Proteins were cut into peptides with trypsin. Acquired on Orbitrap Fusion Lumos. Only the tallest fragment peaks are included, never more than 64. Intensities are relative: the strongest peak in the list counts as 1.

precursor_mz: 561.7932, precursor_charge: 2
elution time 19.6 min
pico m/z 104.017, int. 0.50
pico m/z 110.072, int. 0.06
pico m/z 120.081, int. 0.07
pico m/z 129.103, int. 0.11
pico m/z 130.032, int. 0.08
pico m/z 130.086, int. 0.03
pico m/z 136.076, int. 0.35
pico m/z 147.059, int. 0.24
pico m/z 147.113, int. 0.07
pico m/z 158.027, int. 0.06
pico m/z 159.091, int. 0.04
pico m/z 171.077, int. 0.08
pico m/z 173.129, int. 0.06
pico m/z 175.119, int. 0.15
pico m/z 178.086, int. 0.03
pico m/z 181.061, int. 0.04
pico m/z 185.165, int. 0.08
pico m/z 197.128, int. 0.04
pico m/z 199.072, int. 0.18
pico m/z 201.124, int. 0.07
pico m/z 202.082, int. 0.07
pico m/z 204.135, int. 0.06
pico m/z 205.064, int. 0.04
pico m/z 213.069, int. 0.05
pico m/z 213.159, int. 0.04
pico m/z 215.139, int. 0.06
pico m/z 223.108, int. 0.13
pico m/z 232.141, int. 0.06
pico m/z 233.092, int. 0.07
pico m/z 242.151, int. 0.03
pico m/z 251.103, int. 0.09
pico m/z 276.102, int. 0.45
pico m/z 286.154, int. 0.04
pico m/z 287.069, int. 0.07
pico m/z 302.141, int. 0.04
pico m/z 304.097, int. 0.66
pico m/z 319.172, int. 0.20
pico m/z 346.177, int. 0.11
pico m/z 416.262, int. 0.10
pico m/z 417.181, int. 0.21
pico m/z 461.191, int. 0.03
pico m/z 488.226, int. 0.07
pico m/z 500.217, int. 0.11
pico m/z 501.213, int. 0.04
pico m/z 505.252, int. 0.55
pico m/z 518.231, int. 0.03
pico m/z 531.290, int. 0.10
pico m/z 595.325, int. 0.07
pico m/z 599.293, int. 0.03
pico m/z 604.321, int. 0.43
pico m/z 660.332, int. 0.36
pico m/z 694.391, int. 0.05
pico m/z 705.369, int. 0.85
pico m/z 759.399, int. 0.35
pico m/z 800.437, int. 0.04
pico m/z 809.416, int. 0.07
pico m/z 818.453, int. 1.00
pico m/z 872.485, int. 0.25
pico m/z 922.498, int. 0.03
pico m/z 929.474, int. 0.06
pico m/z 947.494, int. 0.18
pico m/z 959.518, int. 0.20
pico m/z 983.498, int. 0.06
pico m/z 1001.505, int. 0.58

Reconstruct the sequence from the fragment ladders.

The precursor at m/z 561.7932, charge 2+, has a neutral mass of 1121.572 Da.

y ladder (C-terminus first), start = water + proton (19.018):
y1 175.119: +156.101 = R
y3 416.262: +241.143 = a gap that may be L/I + Q (this step gives no order)
y4 531.290: +115.028 = D
y5 660.332: +129.042 = E
y6 759.399: +99.067 = V
y7 872.485: +113.086 = L/I
y8 959.518: +87.033 = S
Remaining mass between the last y ion and MH+: 163.06 = Y

Together the steps give YSLVED<241.143>R, with each open stretch written as its mass. Each L may be isoleucine.

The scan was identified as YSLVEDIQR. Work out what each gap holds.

- IQ: calculated 241.143, observed 241.143
The whole peptide comes to 1121.572 Da, against 1121.572 measured.

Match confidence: 99%
Identified fragments: 175.119 is y1, 416.262 is y3, 531.290 is y4, 660.332 is y5, 759.399 is y6, 872.485 is y7, 959.518 is y8, 251.103 is b2, 286.154 is y2-NH3, 233.092 is b2-H2O, 346.177 is b3-H2O, 223.108 is a2, 136.076 is imm(Y)